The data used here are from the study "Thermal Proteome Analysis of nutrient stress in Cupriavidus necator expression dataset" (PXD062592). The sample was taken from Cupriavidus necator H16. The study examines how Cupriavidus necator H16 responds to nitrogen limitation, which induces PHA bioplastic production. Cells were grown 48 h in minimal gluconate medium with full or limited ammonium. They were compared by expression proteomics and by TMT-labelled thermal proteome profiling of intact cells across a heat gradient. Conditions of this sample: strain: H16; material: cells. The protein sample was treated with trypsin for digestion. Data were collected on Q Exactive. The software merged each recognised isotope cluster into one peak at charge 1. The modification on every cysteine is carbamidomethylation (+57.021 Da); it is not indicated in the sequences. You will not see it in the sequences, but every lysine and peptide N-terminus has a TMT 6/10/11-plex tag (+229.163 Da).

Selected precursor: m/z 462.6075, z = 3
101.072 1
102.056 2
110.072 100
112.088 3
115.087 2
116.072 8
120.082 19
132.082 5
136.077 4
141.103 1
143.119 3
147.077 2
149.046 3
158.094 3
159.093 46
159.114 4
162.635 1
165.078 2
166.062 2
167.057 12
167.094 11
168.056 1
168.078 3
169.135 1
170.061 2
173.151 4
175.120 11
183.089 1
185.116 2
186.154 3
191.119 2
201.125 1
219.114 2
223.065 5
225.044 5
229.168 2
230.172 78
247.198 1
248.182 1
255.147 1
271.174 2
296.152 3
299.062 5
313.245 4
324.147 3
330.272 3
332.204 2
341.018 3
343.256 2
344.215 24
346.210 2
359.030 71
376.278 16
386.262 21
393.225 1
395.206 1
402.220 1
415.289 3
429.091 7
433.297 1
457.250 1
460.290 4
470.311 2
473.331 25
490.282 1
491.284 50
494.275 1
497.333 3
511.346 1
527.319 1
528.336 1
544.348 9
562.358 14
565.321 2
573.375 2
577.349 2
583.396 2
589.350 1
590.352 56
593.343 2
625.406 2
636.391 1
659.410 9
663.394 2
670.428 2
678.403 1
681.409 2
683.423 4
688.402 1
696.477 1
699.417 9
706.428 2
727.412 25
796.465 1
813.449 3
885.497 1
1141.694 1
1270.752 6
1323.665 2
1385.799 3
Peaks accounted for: 116.072 is y1+; 473.331 is y2+; 659.410 is y3+; 796.465 is y4+; 344.215 is b1+; 491.284 is b2+; 590.352 is b3+; 727.412 is b4+; 457.250 is b5++; 1270.752 is b6+; 562.358 is a3+; 699.417 is a4+; 296.152 is internal HW-CO; 324.147 is internal HW; 544.348 is internal WK; 681.409 is internal HWK; 110.072 is imm. H; 120.082 is imm. F; 159.093 is imm. W; 230.172 is cleaved tag
Candidate sequences: {"NFVHWKP": "secure"}
Theoretical neutral mass: 1384.8021 Da | Precursor error: -1.1 ppm | Matched intensity: 61% | Cleavages seen: 6 of 6 | From protein: Imidazole glycerol phosphate synthase subunit HisH (hisH, A0AAE6DHJ5) | Residues: 212-218 | Neutral mass: 1384.801 Da | Stretches of unproven order: none